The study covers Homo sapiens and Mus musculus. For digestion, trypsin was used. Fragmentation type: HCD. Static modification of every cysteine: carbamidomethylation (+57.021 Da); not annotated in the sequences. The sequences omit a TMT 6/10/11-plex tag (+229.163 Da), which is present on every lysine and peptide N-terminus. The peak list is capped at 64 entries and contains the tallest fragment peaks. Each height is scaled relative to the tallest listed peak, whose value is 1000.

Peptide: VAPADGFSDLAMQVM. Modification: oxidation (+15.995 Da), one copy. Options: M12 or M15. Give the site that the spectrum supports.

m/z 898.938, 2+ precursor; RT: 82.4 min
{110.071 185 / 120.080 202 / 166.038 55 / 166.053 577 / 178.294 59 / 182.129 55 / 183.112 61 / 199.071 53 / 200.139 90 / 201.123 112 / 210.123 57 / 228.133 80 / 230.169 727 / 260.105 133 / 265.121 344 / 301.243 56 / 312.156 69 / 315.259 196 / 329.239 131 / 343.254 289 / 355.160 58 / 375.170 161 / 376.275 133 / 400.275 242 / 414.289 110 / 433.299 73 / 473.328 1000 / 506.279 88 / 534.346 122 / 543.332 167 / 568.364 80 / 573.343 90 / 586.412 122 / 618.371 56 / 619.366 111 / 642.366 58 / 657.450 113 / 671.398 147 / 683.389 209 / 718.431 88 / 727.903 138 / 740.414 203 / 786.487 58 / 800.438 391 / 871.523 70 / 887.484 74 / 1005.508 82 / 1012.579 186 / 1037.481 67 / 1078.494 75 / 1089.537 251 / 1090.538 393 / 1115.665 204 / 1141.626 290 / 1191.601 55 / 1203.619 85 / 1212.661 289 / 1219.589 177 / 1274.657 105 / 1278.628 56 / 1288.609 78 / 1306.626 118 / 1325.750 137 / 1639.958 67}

The ion evidence from y1 at 166.053 and y2 at 265.121 matches a modified M15 and not a modification on M12. The residue carrying it is M15: VAPADGFSDLAMQVM[Oxidation].

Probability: 0.99
Ions assigned:
120.080	immonium F
166.053	y1
201.123	y2-CH4SO
230.169	intact tag
265.121	y2
301.243	a1
329.239	b1
355.160	internal APAD
375.170	y3-H2O
400.275	b2
568.364	b4
683.389	b5
740.414	b6
887.484	b7
1089.537	b9